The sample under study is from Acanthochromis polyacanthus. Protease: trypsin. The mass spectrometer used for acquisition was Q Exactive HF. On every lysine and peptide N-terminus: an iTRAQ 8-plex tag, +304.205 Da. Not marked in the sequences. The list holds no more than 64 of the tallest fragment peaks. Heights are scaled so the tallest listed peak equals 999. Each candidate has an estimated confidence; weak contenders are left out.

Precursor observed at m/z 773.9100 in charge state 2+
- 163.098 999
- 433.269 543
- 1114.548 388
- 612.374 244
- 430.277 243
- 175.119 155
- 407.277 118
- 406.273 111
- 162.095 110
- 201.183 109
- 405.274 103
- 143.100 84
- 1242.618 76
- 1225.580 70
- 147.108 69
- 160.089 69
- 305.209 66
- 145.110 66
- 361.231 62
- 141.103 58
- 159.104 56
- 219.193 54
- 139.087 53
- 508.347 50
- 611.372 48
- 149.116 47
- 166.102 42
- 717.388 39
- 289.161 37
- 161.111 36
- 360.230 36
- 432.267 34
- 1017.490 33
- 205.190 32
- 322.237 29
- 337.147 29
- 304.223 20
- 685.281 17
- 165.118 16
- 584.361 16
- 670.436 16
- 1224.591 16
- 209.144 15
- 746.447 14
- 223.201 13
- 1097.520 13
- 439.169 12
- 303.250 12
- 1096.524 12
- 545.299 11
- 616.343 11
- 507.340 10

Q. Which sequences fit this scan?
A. QPGNETADAALR (confidence 99%)

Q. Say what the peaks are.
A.
433.269  b1
1114.548  y11
430.277  y4
175.119  y1
405.274  a1
717.388  y7
1017.490  y10
1097.520  y11-NH3
1096.524  y11-H2O
545.299  y5
616.343  y6